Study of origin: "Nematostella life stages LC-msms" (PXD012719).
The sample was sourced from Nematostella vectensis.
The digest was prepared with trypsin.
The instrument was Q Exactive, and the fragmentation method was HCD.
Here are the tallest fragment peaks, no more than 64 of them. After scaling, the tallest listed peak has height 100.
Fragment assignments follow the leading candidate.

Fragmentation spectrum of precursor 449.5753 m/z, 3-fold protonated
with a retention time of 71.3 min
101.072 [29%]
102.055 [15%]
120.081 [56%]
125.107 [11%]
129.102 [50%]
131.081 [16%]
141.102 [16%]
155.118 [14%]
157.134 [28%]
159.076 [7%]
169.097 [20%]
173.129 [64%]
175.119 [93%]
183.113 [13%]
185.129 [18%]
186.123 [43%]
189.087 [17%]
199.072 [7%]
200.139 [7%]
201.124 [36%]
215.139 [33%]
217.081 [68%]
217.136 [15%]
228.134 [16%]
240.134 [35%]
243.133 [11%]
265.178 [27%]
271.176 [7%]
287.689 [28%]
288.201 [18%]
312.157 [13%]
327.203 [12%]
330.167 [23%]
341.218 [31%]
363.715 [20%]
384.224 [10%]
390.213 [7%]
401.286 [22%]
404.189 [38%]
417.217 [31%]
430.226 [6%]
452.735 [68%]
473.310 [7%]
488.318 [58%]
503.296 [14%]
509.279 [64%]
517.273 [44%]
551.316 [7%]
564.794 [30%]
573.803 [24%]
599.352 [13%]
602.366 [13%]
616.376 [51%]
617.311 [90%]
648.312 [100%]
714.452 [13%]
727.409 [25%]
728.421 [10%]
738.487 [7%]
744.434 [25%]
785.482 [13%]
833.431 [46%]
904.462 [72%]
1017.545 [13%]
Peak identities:
m/z 175.119: y1 +R
m/z 904.462: y7
m/z 452.735: y7^2
m/z 1017.545: y8 +L
m/z 509.279: y8^2
m/z 243.133: b2 +EL
m/z 330.167: b3 +S
m/z 312.157: b3-H2O
m/z 102.055: a1
m/z 215.139: a2
Proposed sequence: ELSLSESNRRR, probability 90%
PTMs: none
Elemental formula: C53H95N21O20
Monoisotopic mass: 1345.7062 Da
Backbone bonds with an ion: 4 of 10
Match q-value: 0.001
Source protein: Protein-cysteine N-palmitoyltransferase HHAT (NEMVEDRAFT_v1g217054, A7ST26)
Organism: Nematostella vectensis